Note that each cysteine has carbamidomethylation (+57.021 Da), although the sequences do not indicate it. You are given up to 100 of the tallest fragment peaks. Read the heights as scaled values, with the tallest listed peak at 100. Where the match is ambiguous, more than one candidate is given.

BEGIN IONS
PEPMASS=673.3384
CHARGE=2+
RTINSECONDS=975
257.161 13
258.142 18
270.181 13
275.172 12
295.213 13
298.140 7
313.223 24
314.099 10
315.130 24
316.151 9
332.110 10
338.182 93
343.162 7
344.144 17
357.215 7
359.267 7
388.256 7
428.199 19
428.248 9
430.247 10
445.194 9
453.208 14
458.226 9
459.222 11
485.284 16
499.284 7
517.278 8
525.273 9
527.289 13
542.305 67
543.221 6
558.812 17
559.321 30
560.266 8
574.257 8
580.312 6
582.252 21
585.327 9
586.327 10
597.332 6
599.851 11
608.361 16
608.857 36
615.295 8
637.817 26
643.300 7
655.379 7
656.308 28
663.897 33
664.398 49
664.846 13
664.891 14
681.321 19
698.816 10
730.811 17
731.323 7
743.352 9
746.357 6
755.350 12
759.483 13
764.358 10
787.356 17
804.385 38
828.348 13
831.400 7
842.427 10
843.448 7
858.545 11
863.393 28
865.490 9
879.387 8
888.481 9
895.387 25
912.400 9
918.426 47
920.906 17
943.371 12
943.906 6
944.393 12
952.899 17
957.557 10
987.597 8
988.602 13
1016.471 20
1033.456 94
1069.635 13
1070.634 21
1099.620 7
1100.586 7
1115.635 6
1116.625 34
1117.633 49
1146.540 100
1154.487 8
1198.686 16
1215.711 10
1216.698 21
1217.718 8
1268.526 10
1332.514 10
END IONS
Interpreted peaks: 485.284 -> y(4); 542.305 -> y(5) +G; 918.426 -> y(8) +NMM; 1033.456 -> y(9) +D; 1146.540 -> y(10) +I; 637.817 -> y(11)++ +K; 313.223 -> b(3) +AKI; 428.248 -> b(4) +D; 804.385 -> b(7) +NMM; 257.161 -> y(2)-NH3; 295.213 -> b(3)-H2O; 525.273 -> b(5)-NH3; 656.308 -> b(6)-NH3; 787.356 -> b(7)-NH3; 343.162 -> internal-IDN; 357.215 -> internal-KID
Top candidate: AKIDNMMGPNVR (0.99)
Precursor mass error: -1.5 ppm
Explained intensity: 30%
Backbone bonds with an ion: 6 of 11
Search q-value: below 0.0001
From protein: Uncharacterized protein (MXAN_2434, Q1D9L9)
Protein positions: 2-13
Species: Myxococcus xanthus
Precursor neutral mass: 1344.662 Da
Order taken from the database: N5-M7, P9-R12
Apparently also in the isolation window: LDSELKNM[Oxidation]QDM[Oxidation]VEDYR (3+, m/z 673.30): 316.151 -> b(3); 338.182 -> y(2); 445.194 -> b(4); 453.208 -> y(3); 582.252 -> y(4); 681.321 -> y(5); 1332.514 -> y(10)

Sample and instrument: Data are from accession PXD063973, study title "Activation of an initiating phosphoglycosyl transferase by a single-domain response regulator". Organism: Myxococcus xanthus DK 1622. Conditions of this sample: strain: DK1622 background; material: cells. Protein cleavage by trypsin. The mass spectrometer used was Orbitrap Exploris 480, with HCD as the fragmentation method.